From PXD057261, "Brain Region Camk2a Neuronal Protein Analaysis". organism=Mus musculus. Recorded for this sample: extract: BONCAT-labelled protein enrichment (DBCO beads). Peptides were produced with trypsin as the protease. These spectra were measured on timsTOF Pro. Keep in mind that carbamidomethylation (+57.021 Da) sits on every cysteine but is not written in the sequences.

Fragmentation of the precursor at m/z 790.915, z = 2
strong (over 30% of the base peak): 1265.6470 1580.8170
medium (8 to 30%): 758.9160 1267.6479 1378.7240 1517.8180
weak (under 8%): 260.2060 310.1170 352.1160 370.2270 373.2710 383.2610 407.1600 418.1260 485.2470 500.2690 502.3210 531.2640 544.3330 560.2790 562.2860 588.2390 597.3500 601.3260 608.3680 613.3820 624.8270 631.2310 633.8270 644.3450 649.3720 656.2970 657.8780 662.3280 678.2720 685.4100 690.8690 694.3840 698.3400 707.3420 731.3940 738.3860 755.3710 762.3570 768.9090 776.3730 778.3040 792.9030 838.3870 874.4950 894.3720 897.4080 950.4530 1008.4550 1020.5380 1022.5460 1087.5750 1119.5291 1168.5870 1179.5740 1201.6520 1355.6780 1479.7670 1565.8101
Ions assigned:
502.3210: y4
874.4950: y7
1168.5870: y9
1265.6470: y10
1378.7240: y11
1479.7670: y12
560.2790: b5
707.3420: b6
950.4530: b8
731.3940: y12-H2O++
758.9160: p-CH4SO++
1580.8170: p
500.2690: internal-KEEL
Peptide call: TTLPM(+15.99)FDKEELLK (high)
Calculated mass: 1579.8167 Da
Bonds covered: 8 of 12
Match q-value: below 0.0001
Protein's organism: Mus musculus